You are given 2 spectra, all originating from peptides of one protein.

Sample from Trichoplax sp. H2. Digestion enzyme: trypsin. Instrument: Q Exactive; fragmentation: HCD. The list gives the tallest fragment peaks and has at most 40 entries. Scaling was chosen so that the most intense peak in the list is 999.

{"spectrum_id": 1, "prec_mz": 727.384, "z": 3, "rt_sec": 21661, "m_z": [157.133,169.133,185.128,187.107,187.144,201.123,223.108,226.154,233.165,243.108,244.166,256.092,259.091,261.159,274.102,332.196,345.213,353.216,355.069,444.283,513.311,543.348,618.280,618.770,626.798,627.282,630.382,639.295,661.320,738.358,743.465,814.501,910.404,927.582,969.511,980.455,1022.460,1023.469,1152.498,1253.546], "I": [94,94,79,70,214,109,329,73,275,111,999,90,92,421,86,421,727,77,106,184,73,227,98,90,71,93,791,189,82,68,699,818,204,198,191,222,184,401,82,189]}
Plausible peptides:
1) GANPGFHEAVGDTLALSVVTPK (0.99)
Peaks accounted for:
internal LA-CO 157.133
internal LA 185.128
internal SV 187.107
internal LS 201.123
y2-H2O+ 226.154
b3+ 243.108
y2+ 244.166
internal GDT-H2O 256.092
internal GDT 274.102
y3+ 345.213
y4+ 444.283
y5+ 543.348
b13-H2O++ 618.280
b13-NH3++ 618.770
b13++ 627.282
y6+ 630.382
y7+ 743.465
y8+ 814.501
y9+ 927.582
y19++ 969.511
b10+ 980.455
b12+ 1152.498
b13+ 1253.546

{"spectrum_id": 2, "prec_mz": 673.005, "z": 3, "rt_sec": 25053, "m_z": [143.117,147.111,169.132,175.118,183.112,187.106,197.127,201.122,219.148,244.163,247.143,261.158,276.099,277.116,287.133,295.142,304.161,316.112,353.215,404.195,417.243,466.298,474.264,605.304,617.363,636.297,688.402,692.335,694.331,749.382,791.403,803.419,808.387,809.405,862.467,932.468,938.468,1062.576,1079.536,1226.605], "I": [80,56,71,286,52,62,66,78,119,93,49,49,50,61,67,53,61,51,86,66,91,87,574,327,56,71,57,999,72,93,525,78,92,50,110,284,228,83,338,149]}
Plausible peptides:
1) KIFEVADEFFVSMGLER (0.99)
Peaks accounted for:
y1+ 175.118
internal VS 187.106
internal FV-CO 219.148
internal FV 247.143
internal IF 261.158
internal SMG 276.099
internal FE 277.116
y2-NH3+ 287.133
internal FF 295.142
y2+ 304.161
internal ADE 316.112
y3+ 417.243
y4+ 474.264
y5+ 605.304
b5+ 617.363
b6+ 688.402
y6+ 692.335
y7+ 791.403
b7+ 803.419
b8+ 932.468
y8+ 938.468
b9+ 1079.536
b10+ 1226.605

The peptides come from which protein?
Angiotensin-converting enzyme (TRIADDRAFT_37492, B3RUA8, Trichoplax adhaerens).

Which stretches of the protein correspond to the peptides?
GANPGFHEAVGDTLALSVVTPK (296-317), KIFEVADEFFVSMGLER (788-804).

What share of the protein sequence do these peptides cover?
Residues covered: 39; residues in the protein: 1127; coverage: 3%.